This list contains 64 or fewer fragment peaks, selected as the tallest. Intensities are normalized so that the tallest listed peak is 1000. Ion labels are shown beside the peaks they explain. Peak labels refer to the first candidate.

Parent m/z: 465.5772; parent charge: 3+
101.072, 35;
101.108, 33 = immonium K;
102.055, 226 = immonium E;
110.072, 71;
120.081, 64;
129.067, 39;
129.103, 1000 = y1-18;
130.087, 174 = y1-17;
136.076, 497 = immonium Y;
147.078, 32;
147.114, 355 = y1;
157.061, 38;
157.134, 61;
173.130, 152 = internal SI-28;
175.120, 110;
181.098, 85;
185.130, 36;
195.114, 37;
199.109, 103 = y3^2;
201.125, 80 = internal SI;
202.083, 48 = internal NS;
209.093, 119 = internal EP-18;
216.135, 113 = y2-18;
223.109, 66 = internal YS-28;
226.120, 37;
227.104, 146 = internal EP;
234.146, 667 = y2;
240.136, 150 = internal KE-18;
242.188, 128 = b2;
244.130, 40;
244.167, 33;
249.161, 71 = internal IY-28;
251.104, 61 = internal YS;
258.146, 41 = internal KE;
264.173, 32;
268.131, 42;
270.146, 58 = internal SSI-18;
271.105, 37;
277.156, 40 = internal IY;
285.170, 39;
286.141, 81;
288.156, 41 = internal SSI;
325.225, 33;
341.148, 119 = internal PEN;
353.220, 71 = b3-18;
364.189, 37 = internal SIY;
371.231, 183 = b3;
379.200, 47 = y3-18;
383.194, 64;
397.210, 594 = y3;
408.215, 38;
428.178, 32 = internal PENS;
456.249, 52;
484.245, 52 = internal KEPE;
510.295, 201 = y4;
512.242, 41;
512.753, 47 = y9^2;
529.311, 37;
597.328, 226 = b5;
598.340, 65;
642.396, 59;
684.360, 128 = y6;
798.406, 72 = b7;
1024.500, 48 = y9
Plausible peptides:
1. LKEPENSSIYSK, 99%
PTMs: none; Molecular formula: C61H99N15O22; Theoretical neutral mass: 1393.7089 Da; Precursor error: +0.6 ppm; Matched intensity: 82%; Cleavages seen: 9 of 11; Neutral mass: 1393.710 Da; Residues the ladder does not order: L1-K2, P4-E5

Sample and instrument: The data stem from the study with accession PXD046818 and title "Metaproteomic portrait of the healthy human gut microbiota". Conditions of this sample: organism: human gut metagenome; material: feces; clinical group: healthy. The protease here was trypsin. Note that the data were acquired on orbitrap with HCD fragmentation.